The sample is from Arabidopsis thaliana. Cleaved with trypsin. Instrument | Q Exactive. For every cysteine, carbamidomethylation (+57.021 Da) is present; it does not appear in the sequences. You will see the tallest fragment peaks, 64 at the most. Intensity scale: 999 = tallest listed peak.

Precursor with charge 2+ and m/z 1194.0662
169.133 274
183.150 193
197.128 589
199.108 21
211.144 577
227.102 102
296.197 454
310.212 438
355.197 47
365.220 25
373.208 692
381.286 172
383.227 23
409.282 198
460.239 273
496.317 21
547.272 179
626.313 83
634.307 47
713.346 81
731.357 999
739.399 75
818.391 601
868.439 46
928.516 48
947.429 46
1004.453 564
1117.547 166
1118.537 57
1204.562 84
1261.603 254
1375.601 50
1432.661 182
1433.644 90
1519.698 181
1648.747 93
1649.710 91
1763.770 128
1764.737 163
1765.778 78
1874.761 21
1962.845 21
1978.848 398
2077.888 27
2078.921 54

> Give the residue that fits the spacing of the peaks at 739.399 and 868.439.
Delta = 129.040; match: glutamate (E) (residue mass 129.043).

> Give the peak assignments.
* 373.208 = y3
* 460.239 = y4
* 547.272 = y5
* 634.307 = y6
* 731.357 = y7
* 818.391 = y8
* 947.429 = y9
* 1004.453 = y10
* 1117.547 = y11
* 1204.562 = y12
* 1261.603 = y13
* 1432.661 = y15
* 1519.698 = y16
* 1648.747 = y17
* 1763.770 = y18
* 1978.848 = y20
* 2077.888 = y21
* 211.144 = b2
* 310.212 = b3
* 409.282 = b4
* 496.317 = b5
* 739.399 = b7
* 868.439 = b8
* 355.197 = y3-H2O
* 713.346 = y7-H2O
* 1874.761 = y19-NH3
* 183.150 = a2
* 381.286 = a4
* 169.133 = int(PV-CO)
* 197.128 = int(PV)
* 199.108 = int(PE-CO)
* 227.102 = int(PE)
* 296.197 = int(PVV)
* 383.227 = int(PVVS)
* 626.313 = int(PVVSQD)

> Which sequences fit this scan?
IPVVSQDESGNGSLGESPSSSPEK
Estimated probability: 0.99

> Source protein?
ADP,ATP carrier protein 1, chloroplastic (AATP1, Q39002), residues 595 to 618; it is shared, with other genes numbering 3.

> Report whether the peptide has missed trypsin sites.
None were missed.